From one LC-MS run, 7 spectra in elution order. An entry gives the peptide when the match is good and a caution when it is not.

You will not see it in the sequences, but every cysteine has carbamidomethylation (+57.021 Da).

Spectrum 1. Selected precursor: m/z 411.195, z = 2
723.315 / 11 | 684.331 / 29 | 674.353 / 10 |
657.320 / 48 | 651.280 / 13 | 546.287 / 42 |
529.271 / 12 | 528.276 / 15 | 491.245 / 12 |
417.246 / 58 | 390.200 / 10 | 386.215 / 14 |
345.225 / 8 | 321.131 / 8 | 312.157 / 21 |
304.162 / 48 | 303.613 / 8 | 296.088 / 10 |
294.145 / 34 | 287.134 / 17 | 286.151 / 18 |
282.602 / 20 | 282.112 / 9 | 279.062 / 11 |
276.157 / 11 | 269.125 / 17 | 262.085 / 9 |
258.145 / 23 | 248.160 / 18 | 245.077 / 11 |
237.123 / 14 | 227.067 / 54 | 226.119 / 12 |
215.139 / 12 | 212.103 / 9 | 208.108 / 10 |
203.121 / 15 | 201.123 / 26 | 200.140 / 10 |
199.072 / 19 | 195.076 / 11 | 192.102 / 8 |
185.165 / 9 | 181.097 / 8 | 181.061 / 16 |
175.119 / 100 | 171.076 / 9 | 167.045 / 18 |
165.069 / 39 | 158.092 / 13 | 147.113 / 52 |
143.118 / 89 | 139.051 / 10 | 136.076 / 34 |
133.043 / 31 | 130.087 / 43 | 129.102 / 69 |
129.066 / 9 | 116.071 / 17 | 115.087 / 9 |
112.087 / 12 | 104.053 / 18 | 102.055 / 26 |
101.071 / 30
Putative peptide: GLCTNEK - 85%; else anything else - 15%
Mods: only the fixed ones | Monoisotopic mass: 820.3749 Da | Protein's organism: Drosophila melanogaster | Residues whose order the peaks leave open: G1-L2
Interpreted peaks: {"y1": 147.113, "y2": 276.157, "y3": 390.200, "y4": 491.245, "y5": 651.280, "y1-18": 129.102, "y1-17": 130.087, "y2-18": 258.145, "y4-18^2": 237.123, "a2": 143.118, "E immonium": 102.055, "C(cam) immonium": 133.043}

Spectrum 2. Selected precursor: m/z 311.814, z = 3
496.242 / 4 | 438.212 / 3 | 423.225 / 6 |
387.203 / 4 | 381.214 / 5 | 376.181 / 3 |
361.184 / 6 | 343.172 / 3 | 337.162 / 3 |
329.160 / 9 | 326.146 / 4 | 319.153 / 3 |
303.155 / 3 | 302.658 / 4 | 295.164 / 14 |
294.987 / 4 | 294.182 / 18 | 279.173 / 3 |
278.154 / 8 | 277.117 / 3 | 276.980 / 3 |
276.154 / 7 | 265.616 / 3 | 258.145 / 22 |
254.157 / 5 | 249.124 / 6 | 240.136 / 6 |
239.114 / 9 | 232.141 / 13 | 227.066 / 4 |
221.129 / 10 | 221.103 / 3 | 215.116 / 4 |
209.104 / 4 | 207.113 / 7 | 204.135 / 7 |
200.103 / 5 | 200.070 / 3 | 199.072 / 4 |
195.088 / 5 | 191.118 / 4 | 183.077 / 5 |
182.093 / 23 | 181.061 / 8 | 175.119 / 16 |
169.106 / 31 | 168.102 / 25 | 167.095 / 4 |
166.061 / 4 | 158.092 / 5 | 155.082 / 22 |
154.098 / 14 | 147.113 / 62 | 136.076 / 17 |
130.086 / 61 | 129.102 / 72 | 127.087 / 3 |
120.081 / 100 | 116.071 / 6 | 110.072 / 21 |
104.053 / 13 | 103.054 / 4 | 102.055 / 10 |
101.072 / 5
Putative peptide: unassigned

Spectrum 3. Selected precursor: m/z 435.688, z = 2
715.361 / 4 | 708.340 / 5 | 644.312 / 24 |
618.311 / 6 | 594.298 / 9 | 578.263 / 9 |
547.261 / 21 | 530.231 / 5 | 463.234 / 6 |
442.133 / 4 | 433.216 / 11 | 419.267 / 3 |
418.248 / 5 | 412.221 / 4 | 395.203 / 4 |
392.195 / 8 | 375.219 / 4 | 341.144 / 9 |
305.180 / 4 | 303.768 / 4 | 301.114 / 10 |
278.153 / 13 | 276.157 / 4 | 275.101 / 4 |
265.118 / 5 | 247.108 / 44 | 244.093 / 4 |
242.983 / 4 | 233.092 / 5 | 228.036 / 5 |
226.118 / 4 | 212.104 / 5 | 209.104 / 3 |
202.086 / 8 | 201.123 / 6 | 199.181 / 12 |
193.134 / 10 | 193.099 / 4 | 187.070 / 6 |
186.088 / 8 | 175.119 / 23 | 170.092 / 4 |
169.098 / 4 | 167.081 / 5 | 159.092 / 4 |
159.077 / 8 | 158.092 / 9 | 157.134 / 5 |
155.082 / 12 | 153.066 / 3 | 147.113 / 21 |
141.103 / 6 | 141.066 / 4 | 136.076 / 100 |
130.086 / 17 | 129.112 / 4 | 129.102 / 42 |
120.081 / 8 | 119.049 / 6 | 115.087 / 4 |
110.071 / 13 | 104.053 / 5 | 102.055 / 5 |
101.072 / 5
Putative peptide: EYDANMK - 90%
Mods: none | Monoisotopic mass: 869.3589 Da | Protein's organism: Drosophila melanogaster | Residues whose order the peaks leave open: E1-Y2
Interpreted peaks: {"y1": 147.113, "y2": 278.153, "y3": 392.195, "y4": 463.234, "y5": 578.263, "y1-18": 129.102, "y1-17": 130.086, "b2-18": 275.101, "a1": 102.055, "a2": 265.118, "DAN internal": 301.114, "M immonium": 104.053, "Y immonium": 136.076}

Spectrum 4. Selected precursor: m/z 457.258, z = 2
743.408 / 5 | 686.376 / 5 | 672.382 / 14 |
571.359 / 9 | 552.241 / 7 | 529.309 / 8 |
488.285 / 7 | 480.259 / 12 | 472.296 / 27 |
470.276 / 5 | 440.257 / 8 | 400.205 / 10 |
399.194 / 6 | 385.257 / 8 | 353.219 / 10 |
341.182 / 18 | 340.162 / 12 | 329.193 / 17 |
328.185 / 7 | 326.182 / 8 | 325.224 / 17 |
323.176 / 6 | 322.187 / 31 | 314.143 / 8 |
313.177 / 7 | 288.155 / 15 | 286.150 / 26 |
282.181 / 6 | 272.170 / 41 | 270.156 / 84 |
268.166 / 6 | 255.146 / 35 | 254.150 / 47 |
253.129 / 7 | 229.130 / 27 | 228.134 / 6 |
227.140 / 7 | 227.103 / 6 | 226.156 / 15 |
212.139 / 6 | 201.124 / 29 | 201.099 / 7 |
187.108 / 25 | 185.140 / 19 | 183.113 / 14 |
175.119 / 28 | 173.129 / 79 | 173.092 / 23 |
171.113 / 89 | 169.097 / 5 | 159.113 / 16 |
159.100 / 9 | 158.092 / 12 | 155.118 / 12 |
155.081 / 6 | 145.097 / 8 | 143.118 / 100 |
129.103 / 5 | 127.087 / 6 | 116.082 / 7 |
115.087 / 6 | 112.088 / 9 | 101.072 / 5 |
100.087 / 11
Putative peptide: unidentified

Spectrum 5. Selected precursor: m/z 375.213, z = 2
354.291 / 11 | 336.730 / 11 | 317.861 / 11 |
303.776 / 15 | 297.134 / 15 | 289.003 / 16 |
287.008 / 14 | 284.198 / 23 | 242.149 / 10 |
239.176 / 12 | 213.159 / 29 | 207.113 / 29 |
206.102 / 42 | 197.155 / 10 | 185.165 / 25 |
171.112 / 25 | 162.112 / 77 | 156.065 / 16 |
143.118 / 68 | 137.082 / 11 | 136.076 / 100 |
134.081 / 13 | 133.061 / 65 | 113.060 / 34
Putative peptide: unidentified

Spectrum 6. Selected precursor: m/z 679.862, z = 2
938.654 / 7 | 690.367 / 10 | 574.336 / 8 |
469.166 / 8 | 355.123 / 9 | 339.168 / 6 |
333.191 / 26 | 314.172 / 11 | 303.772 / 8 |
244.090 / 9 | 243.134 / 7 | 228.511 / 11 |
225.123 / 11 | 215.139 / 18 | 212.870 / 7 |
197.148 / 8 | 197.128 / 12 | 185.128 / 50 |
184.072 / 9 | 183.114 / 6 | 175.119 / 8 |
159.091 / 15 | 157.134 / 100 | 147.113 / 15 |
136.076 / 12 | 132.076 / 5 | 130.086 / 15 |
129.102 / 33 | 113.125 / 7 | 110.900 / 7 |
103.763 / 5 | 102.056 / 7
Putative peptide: none found

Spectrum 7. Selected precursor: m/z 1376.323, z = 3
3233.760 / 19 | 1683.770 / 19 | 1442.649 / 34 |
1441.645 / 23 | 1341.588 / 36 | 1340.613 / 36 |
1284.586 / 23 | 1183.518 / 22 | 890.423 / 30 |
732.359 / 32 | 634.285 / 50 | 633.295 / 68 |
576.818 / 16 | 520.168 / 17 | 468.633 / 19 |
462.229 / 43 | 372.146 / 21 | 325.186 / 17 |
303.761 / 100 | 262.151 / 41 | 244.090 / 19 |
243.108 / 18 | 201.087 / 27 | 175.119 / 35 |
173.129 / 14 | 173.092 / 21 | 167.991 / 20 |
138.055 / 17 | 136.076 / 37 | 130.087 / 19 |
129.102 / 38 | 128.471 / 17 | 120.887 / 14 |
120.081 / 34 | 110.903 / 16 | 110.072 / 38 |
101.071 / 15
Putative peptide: no reliable match

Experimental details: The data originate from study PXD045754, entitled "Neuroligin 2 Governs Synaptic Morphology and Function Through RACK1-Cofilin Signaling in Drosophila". Sample species: Drosophila melanogaster. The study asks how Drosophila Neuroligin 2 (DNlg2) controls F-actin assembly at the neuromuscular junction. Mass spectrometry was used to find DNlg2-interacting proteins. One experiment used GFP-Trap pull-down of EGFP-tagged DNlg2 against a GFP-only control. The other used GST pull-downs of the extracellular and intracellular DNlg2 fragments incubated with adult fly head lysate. Sample conditions: extract: affinity pull-down. enzyme=trypsin. Fragmentation by HCD; spectra measured on Q Exactive.